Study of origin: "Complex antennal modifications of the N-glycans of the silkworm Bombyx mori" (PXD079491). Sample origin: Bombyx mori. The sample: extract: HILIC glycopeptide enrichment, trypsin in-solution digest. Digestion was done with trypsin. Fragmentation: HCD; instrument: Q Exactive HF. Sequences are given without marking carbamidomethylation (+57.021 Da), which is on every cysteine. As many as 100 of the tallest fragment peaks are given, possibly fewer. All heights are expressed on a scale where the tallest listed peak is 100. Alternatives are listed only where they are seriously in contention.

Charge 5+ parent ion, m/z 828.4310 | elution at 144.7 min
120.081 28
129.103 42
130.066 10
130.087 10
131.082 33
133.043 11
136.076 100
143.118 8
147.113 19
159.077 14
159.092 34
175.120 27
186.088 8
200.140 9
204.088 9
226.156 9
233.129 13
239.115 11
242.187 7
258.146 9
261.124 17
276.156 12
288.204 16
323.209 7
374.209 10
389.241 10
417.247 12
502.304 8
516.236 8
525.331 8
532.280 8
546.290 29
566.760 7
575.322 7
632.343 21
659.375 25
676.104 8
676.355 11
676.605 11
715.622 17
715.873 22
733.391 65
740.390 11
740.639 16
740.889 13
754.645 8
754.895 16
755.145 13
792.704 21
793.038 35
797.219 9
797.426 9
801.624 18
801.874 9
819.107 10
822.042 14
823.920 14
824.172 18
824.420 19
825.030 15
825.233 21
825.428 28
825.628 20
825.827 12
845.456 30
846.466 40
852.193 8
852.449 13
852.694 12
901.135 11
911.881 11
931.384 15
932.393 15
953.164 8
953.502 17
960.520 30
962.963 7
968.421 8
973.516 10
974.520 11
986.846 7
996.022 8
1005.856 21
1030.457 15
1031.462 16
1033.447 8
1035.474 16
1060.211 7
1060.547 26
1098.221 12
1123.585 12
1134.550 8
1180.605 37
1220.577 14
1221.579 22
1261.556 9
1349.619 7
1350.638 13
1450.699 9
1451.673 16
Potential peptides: {"SAPYLKPKPPKPGCQAAHFAIGHYAGNVGYNITGWLEK": 0.90}
Modifications: only the fixed ones | Matched intensity: 41% | Measured neutral mass: 4137.119 Da | Order taken from the database: S1-A2, P3-L5, K6-V28
Annotation: y1 (147.113), y2 (276.156), y3 (389.241), y4 (575.322), y5 (632.343), y6 (733.391), y8 (960.520), y9 (1123.585), y10 (1180.605), b2 (159.077), b5 (532.280), b28^3 (986.846), b29^3 (1005.856), b30^3 (1060.211), b31^3 (1098.221), y1-H2O (129.103), y1-NH3 (130.087), y2-H2O (258.146), b16-NH3^2 (852.449), a2 (131.082), precursor-NH3^5 (825.030), PKP internal (323.209), PYL internal (374.209), PYLK internal (502.304), immonium F (120.081), immonium C(cam) (133.043), immonium Y (136.076), immonium W (159.092), precursor-NH3^5 iso1 (825.233), precursor-NH3^5 iso2 (825.428), precursor-NH3^5 iso3 (825.628)
Likely co-fragmented peptide: THQEFSSNVTECSQWIEELR, 3+, precursor 827.38. Ions: y1 (175.120), b2 (239.115), y2 (288.204), y3 (417.247), y4 (546.290), y5 (659.375), y6 (845.456), y7 (973.516), b9 (1030.457), y8 (1060.547), y9 (1220.577), y10 (1349.619)